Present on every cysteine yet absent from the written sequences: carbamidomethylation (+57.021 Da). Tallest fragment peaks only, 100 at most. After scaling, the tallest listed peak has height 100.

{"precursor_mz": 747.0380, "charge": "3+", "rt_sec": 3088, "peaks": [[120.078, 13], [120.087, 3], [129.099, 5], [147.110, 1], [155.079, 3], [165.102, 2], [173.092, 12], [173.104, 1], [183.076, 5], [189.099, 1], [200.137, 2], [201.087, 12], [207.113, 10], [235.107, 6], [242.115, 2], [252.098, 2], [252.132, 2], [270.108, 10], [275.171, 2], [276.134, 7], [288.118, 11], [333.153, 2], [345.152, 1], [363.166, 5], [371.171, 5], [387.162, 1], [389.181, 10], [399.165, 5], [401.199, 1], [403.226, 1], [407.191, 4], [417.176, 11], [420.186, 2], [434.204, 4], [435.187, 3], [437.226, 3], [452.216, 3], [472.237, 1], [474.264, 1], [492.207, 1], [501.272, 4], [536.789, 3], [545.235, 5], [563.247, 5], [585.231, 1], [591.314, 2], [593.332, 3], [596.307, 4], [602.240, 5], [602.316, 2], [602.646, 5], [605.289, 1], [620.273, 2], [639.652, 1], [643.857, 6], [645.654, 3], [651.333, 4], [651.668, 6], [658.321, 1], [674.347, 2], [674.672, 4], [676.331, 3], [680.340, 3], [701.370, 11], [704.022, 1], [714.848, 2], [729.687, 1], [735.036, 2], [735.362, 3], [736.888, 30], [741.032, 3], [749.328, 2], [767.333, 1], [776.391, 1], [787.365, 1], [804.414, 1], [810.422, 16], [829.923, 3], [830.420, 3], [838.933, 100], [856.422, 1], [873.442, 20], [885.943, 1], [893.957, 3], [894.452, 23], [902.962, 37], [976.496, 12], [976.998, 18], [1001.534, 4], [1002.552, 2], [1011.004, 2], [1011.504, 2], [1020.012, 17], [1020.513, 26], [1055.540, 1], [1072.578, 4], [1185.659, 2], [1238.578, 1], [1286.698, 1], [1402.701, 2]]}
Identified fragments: 120.078 (imm F), 173.092 (a2), 183.076 (b2-H2O), 201.087 (b2), 207.113 (int SF-CO), 235.107 (int SF), 270.108 (b3-H2O), 275.171 (y2), 276.134 (int FQ), 288.118 (b3), 333.153 (int FQG), 345.152 (int SFQ-H2O), 363.166 (int SFQ), 403.226 (y3), 407.191 (a4), 417.176 (b4-H2O), 420.186 (int SFQG), 434.204 (int ASFQ), 435.187 (b4), 437.226 (y8 2+), 474.264 (y4), 501.272 (y9 2+), 536.789 (y10 2+), 545.235 (b5-H2O), 563.247 (b5), 593.332 (y11 2+), 620.273 (b6), 643.857 (y12 2+), 651.333 (y18 3+), 651.668 (y18 3+ 13C), 680.340 (y19 3+), 701.370 (y13 2+), 704.022 (y20 3+), 736.888 (y14 2+), 741.032 (precursor-H2O 3+), 749.328 (b7-H2O), 767.333 (b7), 776.391 (y7), 810.422 (y15 2+), 829.923 (y16-H2O 2+), 830.420 (y16-NH3 2+), 838.933 (y16 2+), 856.422 (y8-NH3), 873.442 (y8), 893.957 (y17-H2O 2+), 894.452 (y17-NH3 2+), 902.962 (y17 2+), 976.496 (y18 2+), 976.998 (y18 2+ 13C), 1001.534 (y9), 1011.004 (y19-H2O 2+), 1011.504 (y19-NH3 2+), 1020.012 (y19 2+), 1020.513 (y19 2+ 13C), 1055.540 (y20 2+), 1072.578 (y10), 1185.659 (y11), 1238.578 (b12), 1286.698 (y12)
Peptide candidates:
1) EASFQGFADTLAKPNTSAQQK, high
Monoisotopic mass: 2238.0917 Da
Precursor mass error: +0.2 ppm
Explained intensity: 83%
Bonds covered: 17 of 20
Protein match: Pre-mRNA-splicing factor cwf24 (cwf24, Q9P6R8)
Location: 344-364
Organism: Schizosaccharomyces pombe
Precursor neutral mass: 2238.092 Da
Residues the ladder does not order: N15-S17, Q20-K21

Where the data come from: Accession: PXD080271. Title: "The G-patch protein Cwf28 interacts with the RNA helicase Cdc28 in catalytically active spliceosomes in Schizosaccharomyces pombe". Sample organism: Schizosaccharomyces pombe. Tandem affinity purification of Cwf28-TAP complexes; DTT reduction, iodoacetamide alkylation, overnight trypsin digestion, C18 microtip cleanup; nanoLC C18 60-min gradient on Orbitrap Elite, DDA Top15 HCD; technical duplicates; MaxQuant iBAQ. Recorded for this sample: strain: h- cwf28-TAP::KanMX4; genotype: Cwf28 C-terminally TAP-tagged; material: tandem affinity purification eluate from cells; treatment: bait: Cwf28-TAP; medium: YE + 5S, 32 °C; extract: tandem affinity purification, tryptic digest. The protease used was trypsin. Peptides were fragmented with HCD and the spectra were recorded on LTQ Orbitrap Elite.